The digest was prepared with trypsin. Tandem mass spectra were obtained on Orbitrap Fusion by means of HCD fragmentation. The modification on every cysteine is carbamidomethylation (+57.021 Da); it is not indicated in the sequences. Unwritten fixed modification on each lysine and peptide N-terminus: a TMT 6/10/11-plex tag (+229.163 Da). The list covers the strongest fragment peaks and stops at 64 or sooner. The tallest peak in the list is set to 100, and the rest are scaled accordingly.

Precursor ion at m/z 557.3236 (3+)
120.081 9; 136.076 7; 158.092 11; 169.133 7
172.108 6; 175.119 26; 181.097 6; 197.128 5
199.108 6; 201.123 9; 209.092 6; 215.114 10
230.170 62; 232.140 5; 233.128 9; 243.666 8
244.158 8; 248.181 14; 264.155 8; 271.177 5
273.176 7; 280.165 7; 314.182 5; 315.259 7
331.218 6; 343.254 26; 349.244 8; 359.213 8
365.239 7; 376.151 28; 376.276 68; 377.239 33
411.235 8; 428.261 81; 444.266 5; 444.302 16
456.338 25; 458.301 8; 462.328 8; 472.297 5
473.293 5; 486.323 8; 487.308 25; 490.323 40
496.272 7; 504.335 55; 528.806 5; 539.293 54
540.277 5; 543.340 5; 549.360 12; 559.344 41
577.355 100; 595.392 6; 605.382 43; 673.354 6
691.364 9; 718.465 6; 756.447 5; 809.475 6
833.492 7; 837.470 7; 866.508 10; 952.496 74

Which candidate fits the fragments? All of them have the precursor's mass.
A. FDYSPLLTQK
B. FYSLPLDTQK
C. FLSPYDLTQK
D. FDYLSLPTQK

Option C.

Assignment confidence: confident, 99%
Peaks accounted for: immonium F (120.08), immonium Y (136.08), int(LS) (201.12), cleaved tag (230.17), y2-NH3^2+ (244.16), a1 (349.24), int(PYD) (376.15), y1 (376.28), b1 (377.24), a2 (462.33), y2-H2O (486.32), y2-NH3 (487.31), b2 (490.32), y2 (504.34), a3 (549.36), b3-H2O (559.34), b3 (577.36), y3 (605.38), y4 (718.47), a5 (809.48), y5 (833.49), b5 (837.47), b6 (952.50)